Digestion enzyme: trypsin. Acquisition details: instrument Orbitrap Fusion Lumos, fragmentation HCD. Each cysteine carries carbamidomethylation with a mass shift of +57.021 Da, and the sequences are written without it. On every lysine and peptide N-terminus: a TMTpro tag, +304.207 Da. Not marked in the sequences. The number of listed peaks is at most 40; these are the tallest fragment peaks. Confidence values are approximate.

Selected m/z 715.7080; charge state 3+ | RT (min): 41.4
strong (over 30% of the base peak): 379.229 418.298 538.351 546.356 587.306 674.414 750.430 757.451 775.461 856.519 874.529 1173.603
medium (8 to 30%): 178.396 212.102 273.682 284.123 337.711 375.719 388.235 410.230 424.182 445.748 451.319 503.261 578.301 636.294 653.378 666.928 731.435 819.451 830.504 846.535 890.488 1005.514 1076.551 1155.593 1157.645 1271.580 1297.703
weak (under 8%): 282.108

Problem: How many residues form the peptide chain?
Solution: Its length is 14 residues.

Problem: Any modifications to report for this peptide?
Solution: Yes, it bears phosphorylation on S10.

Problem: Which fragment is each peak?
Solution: y(1) +K at 451.319, y(2) +S at 538.351, y(3) +D at 653.378, y(4) +P at 750.430, y(4)++ at 375.719, y(9) at 1271.580, y(9)++ at 636.294, b(1) +L at 418.298, b(2) +Q at 546.356, b(3) +Q at 674.414, b(4) +T at 775.461, b(5) +V at 874.529, b(8) +PAD at 1157.645, y(5)-H3PO4 at 819.451, y(5)-H3PO4++ at 410.230, y(6)-H3PO4 at 890.488, y(6)-H3PO4++ at 445.748, y(7)-H3PO4 at 1005.514, y(7)-H3PO4++ at 503.261, y(8)-H3PO4 at 1076.551, y(9)-H3PO4 at 1173.603, y(9)-H3PO4++ at 587.306, b(4)-H2O at 757.451, b(5)-H2O at 856.519, b(10)-H3PO4 at 1297.703, a(5) at 846.535, internal-PAD at 284.123

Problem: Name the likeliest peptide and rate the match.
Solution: LQQTVPADAS[+79.9663]PDSK
Match probability: 99%

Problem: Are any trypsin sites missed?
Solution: There are none.

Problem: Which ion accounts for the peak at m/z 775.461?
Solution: m/z 775.461 is labelled b(4), which refers to the first 4 residues (LQQT), charge 1+.

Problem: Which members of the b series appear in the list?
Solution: b1, b2, b3, b4, b5 and b8.